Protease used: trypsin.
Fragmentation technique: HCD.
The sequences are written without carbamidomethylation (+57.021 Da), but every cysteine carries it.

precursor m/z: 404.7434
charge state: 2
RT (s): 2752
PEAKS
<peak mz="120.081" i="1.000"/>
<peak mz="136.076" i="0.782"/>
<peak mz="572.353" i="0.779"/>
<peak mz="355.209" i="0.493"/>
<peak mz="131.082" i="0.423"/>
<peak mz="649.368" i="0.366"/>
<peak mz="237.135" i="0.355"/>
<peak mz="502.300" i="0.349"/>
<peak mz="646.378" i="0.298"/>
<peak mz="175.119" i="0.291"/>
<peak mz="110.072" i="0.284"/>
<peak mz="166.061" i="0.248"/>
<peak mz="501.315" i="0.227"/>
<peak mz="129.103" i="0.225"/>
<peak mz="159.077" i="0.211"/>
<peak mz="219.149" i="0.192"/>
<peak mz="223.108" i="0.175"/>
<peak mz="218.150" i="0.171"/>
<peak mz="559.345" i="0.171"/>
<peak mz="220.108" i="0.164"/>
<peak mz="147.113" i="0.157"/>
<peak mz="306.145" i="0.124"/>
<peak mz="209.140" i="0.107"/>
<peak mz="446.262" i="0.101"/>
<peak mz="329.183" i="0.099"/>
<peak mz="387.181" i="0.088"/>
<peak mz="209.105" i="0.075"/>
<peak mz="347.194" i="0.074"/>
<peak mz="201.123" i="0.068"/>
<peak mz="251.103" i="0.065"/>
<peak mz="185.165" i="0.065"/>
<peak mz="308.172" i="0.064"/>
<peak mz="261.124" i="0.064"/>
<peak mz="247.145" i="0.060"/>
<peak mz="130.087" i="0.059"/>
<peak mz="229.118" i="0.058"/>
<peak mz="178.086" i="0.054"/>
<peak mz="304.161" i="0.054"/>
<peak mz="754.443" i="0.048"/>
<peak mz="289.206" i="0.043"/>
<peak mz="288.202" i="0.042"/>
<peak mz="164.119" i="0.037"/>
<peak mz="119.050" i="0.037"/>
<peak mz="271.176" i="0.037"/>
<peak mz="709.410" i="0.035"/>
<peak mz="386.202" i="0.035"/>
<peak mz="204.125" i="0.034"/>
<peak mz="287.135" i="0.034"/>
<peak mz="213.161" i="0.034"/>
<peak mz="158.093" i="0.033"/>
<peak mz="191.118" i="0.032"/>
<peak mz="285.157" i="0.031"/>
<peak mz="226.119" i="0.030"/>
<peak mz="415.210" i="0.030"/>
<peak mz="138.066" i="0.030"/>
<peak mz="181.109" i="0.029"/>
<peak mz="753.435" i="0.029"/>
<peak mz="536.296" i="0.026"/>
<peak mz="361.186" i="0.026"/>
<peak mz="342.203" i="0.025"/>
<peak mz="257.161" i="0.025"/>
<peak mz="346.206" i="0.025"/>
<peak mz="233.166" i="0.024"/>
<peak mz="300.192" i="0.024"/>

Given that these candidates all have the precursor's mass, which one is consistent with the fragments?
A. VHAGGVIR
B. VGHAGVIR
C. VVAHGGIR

A = VHAGGVIR. Ion matches (b and y): 8 for A, 4 for B and 5 for C.

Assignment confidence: very strong
Identified fragments: 110.07 (Imm-H), 158.09 (y1-NH3), 175.12 (y1), 209.14 (a2), 237.14 (b2), 271.18 (y2-NH3), 285.16 (int(AGGV)), 288.20 (y2), 308.17 (b3), 355.21 (y7^2), 501.32 (y5), 572.35 (y6), 709.41 (y7)